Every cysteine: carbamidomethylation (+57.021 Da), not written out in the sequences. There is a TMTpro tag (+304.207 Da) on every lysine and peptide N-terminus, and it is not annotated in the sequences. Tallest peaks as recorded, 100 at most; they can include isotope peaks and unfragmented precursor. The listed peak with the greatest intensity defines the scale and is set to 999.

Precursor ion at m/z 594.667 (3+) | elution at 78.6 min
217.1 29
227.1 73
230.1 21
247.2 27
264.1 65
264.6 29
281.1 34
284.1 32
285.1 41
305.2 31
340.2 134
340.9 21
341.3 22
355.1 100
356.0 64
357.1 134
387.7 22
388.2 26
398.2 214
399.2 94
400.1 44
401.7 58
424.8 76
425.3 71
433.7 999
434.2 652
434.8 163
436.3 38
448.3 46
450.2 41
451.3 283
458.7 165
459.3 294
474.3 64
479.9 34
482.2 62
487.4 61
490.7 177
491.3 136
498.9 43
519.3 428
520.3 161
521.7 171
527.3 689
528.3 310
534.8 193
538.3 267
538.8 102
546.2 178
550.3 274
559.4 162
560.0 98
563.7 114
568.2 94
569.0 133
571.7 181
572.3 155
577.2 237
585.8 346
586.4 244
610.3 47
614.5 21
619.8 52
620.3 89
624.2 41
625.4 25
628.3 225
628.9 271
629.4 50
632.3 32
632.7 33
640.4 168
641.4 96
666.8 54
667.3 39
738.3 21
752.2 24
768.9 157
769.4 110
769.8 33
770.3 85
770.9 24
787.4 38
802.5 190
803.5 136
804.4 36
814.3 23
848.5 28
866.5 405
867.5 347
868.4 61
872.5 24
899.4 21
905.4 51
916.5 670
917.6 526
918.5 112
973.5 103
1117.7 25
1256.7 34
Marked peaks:
| m/z | ion |
|---|---|
| 527.3 | y5 |
| 264.1 | y5++ |
| 640.4 | y6 |
| 769.4 | y7 |
| 866.5 | y8 |
| 433.7 | y8++ |
| 490.7 | y9++ |
| 632.3 | y11++ |
| 519.3 | b2 |
| 802.5 | b4 |
| 916.5 | b5 |
| 571.7 | b7++ |
| 628.3 | b8++ |
| 768.9 | b11++ |
| 848.5 | y8-H2O |
| 520.3 | b2 isotope |
| 528.3 | y5 isotope |
Candidate sequences:
* TLPWNPELPPSAR	99%
Mods: only the fixed ones; Formula: C76[13C]7H129N19[15N]2O22; Explained intensity: 36%; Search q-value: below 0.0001; Protein match: Ferrichrome ABC transporter (KY5_7835, A0A291QN08); Residues: 257-269; Precursor neutral mass: 1780.979 Da

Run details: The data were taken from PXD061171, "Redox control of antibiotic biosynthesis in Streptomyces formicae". Organism(s): Streptomyces formicae. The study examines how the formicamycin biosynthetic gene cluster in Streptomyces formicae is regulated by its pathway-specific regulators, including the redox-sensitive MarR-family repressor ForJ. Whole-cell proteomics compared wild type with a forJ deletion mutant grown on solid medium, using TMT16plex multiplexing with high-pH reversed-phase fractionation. Conditions of this sample: material: whole-cell biomass; medium: SFM agar; time: 5 days growth. Cleavage enzyme: trypsin. Tandem mass spectra were obtained on Orbitrap Eclipse by means of CID fragmentation. Low-resolution MS/MS; allow 0.5 m/z on fragment masses.